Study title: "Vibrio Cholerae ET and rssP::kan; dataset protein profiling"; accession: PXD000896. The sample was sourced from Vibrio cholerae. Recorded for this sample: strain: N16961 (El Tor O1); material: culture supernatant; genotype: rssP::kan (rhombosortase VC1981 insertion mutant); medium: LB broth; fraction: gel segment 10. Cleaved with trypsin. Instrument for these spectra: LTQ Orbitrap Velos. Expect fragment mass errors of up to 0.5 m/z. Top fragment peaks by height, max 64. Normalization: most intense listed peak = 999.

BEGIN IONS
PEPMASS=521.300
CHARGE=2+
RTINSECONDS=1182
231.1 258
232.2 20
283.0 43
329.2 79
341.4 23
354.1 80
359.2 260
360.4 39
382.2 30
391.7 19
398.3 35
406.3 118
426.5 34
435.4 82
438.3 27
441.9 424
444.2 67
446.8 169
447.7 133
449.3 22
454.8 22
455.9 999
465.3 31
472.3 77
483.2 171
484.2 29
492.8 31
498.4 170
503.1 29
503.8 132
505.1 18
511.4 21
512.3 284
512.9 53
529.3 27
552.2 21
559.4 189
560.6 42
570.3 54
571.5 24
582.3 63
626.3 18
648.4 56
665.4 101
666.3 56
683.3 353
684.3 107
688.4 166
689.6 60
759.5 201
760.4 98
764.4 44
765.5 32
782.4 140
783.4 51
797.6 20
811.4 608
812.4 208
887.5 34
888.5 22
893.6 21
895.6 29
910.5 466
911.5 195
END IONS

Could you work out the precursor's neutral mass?
1040.585 Da, from (m/z − 1.00728) × 2.

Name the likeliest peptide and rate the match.
GPQAESIKVL (99%)

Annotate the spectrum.
231.1 (y2), 359.2 (y3), 472.3 (y4), 559.4 (y5), 688.4 (y6), 759.5 (y7), 887.5 (y8), 444.2 (y8++), 492.8 (y9++), 354.1 (b4), 483.2 (b5), 570.3 (b6), 683.3 (b7), 811.4 (b8), 406.3 (b8++), 910.5 (b9), 455.9 (b9++), 435.4 (y8-H2O++), 465.3 (b5-H2O), 552.2 (b6-H2O), 665.4 (b7-H2O), 893.6 (b9-NH3), 512.3 (precursor-H2O++), 360.4 (y3 iso1), 484.2 (b5 iso1), 560.6 (y5 iso1), 571.5 (b6 iso1), 684.3 (b7 iso1), 689.6 (y6 iso1), 760.4 (y7 iso1), 812.4 (b8 iso1), 888.5 (y8 iso1), 911.5 (b9 iso1)

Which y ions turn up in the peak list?
y2, y3, y4, y5, y6, y7, y8 and y9.

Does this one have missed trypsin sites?
1 (after K8).

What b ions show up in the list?
b4, b5, b6, b7, b8 and b9.

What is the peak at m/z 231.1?
The annotation at m/z 231.1 is y2, which stands for the last 2 residues (VL), charge 1+.